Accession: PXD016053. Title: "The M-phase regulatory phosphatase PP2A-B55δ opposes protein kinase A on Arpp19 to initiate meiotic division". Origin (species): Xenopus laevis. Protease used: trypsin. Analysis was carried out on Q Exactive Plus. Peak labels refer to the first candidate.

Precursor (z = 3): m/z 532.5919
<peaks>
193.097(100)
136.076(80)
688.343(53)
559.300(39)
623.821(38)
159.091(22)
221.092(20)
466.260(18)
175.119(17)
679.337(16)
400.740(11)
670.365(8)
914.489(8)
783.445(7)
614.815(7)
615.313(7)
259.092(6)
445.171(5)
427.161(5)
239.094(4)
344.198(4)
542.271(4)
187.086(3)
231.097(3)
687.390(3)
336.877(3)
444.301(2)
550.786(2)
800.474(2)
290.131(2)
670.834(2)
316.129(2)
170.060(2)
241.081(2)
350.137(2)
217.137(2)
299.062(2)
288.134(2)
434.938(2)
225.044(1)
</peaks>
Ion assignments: 193.097 = a2, 136.076 = Imm-Y, 688.343 = y10++, 559.300 = y8++, 623.821 = y9++, 159.091 = Imm-W, 221.092 = b2, 466.260 = y7++, 175.119 = y1, 679.337 = y10-H2O++, 400.740 = y6++, 670.365 = y5-NH3, 914.489 = y7-NH3, 783.445 = y6-NH3, 614.815 = y9-H2O++, 615.313 = y9-NH3++, 259.092 = internal-EE, 445.171 = internal-EEW, 427.161 = internal-EEW-H2O, 344.198 = y5++, 231.097 = internal-EE-CO, 687.390 = y5, 444.301 = y3, 550.786 = y8-NH3++, 800.474 = y6, 316.129 = internal-EW, 241.081 = internal-EE-H2O, 350.137 = b3, 288.134 = internal-EW-CO
Proposed sequence: GYEEWMLNEIRR (very strong)
Modifications: none
Molecular formula: C70H106N20O21S
Theoretical neutral mass: 1594.7562 Da
Mass error: -1.5 ppm
Bonds covered: 8 of 11
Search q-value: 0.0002